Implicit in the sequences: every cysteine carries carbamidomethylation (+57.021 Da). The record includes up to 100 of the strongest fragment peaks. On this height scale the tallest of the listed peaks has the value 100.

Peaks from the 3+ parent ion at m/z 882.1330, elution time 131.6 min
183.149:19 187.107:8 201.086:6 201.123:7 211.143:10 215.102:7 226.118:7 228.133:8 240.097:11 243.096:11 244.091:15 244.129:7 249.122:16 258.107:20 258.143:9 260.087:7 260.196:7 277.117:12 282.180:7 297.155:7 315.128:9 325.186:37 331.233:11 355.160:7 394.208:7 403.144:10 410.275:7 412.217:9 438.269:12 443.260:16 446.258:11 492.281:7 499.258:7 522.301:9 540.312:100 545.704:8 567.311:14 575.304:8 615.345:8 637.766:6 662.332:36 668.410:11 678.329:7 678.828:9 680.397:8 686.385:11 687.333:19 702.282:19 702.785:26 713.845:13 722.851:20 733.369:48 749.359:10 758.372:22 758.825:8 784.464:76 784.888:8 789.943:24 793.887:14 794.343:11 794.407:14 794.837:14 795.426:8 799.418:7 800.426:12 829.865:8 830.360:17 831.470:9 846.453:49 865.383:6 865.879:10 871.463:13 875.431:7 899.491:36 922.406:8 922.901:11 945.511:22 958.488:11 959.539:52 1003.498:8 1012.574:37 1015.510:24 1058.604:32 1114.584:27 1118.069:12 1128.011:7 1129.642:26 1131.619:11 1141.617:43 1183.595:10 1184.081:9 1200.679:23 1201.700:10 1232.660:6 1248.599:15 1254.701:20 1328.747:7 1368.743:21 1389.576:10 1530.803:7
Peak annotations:
| m/z | ion |
|---|---|
| 260.196 | y2 +LK |
| 331.233 | y3 +A |
| 446.258 | y4 +D |
| 575.304 | y5 +E |
| 662.332 | y6 +S |
| 733.369 | y7 +A |
| 846.453 | y8 +I |
| 959.539 | y9 +L |
| 1058.604 | y10 +V |
| 1129.642 | y11 +A |
| 1200.679 | y12 +A |
| 1328.747 | y14 +GA |
| 1530.803 | y16 +SD |
| 443.260 | b5 |
| 615.345 | b7 +TA |
| 686.385 | b8 +A |
| 800.426 | b9 +N |
| 871.463 | b10 +A |
| 958.488 | b11 +S |
| 1015.510 | b12 +G |
| 1114.584 | b13 +V |
| 687.333 | b16^2+ +SDG |
| 722.851 | b17^2+ +A |
| 758.372 | b18^2+ +A |
| 793.887 | b19^2+ +A |
| 1254.701 | y13-NH3 |
| 226.118 | b3-NH3 |
| 499.258 | b12-H2O^2+ |
| 1183.595 | b14-H2O |
| 678.329 | b16-H2O^2+ |
| 678.828 | b16-NH3^2+ |
| 713.845 | b17-H2O^2+ |
| 749.359 | b18-H2O^2+ |
| 784.888 | b19-H2O^2+ |
| 1184.081 | b27-H2O^2+ |
| 244.091 | internal DGA |
| 244.129 | internal TAA |
| 258.143 | internal GTV |
| 260.087 | internal SDG |
| 315.128 | internal DGAA |
| 403.144 | internal ASED |
Candidate sequences:
* KGGTVTAANASGVSDGAAAVLIASEDALK - near certain
Formula: C111H190N32O42 | Calculated mass: 2643.3715 Da | Explained intensity: 42% | Species: Sparus aurata | Residues whose order the peaks leave open: K1-V5, T6-A7, S14-D15, L28-K29

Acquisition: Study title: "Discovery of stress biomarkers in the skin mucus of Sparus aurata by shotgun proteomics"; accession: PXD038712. organism=Sparus aurata. Conditions of this sample: material: skin mucus; treatment: hypoxia. Peptides were generated by digestion with trypsin. The instrument was Q Exactive.